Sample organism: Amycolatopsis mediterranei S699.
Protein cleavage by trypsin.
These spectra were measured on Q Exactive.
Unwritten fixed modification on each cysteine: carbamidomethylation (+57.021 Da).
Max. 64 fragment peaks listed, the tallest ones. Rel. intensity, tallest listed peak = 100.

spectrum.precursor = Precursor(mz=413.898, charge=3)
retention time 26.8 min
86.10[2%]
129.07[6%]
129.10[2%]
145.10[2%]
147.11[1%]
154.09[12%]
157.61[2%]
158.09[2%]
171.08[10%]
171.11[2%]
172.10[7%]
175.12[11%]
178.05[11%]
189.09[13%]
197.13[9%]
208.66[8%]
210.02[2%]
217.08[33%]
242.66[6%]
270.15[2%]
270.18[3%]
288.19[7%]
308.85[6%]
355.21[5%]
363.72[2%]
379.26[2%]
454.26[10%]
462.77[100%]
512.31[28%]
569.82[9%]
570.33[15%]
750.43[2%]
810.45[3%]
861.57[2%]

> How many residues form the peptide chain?
Its length is 11 residues.

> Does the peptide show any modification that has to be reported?
No, none to report.

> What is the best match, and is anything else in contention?
TDVPTRPQVAR
Assignment confidence: firm

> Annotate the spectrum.
462.77 is y8^2; 217.08 is b2; 512.31 is y9^2; 570.33 is y5; 189.09 is a2; 175.12 is y1; 454.26 is y8-NH3^2; 569.82 is y10^2; 197.13 is internal-VP; 308.85 is y8^3; 355.21 is y6-NH3^2; 810.45 is y7-NH3; 171.11 is internal-VA; 158.09 is y1-NH3; 363.72 is y6^2